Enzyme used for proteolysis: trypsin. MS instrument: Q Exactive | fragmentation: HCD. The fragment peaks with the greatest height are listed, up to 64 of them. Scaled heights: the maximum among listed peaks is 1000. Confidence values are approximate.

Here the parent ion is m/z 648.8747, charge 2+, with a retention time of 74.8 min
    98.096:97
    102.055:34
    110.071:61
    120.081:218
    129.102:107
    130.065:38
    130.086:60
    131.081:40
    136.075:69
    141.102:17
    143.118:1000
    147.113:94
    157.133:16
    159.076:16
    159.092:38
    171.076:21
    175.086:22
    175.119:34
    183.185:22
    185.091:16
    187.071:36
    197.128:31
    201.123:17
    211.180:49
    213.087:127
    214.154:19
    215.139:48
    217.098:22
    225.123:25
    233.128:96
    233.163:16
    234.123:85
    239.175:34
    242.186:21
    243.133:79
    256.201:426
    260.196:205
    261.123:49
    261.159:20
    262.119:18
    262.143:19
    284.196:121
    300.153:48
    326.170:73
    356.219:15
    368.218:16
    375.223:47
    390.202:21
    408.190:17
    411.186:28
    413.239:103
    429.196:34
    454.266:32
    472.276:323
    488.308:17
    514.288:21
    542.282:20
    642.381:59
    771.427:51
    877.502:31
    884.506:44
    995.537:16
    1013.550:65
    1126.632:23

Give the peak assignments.
imm(E): 102.055
y1-H2O: 129.102
y1-NH3: 130.086
a1: 143.118
y1: 147.113
int(EG-CO): 159.076
int(PD-CO): 185.091
int(EG): 187.071
int(PD): 213.087
int(LE-CO): 215.139
int(LE-H2O): 225.123
y2-H2O: 242.186
int(LE): 243.133
a2: 256.201
y2: 260.196
b2: 284.196
int(IEG): 300.153
int(LPD): 326.170
int(LEI): 356.219
y3: 375.223
b3: 413.239
int(EIEG): 429.196
y4-H2O: 454.266
y4: 472.276
y6: 642.381
y7: 771.427
y8: 884.506
y9-H2O: 995.537
y9: 1013.550
y10: 1126.632

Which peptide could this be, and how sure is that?
(cam)-ILEIEGLPDLK
Reliability: very likely

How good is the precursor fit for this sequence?
Expected m/z 648.8741; deviation +0.9 ppm.

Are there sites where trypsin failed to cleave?
Missed sites: 0.